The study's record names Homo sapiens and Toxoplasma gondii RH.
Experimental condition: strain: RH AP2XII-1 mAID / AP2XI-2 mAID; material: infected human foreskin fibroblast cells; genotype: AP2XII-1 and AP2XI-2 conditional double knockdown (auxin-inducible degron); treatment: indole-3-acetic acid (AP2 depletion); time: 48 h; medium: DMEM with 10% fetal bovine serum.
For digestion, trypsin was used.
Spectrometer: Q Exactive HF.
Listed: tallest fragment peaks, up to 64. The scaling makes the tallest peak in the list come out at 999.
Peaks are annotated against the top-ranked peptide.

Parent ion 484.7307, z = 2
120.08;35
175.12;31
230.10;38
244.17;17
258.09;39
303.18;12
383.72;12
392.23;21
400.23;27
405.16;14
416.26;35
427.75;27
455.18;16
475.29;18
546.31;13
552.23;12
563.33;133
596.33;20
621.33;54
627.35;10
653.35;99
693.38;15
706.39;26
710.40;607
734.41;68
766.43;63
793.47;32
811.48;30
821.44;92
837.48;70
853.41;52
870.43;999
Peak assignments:
175.12,y1
303.18,y2
416.26,y3
563.33,y4
546.31,y4-NH3
120.08,F immonium
Peptide matches:
1. M(ox)EEFLQR, probability 0.90
Mods: oxidation on M1; Elemental formula: C41H65N11O14S; Theoretical neutral mass: 967.4433 Da; Precursor error: +3.6 ppm; Backbone bonds with an ion: 4 of 6; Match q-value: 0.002; Protein match: Protein prune homolog 2 (PRUNE2, Q8WUY3); Residues: 1-7; Taxon: Homo sapiens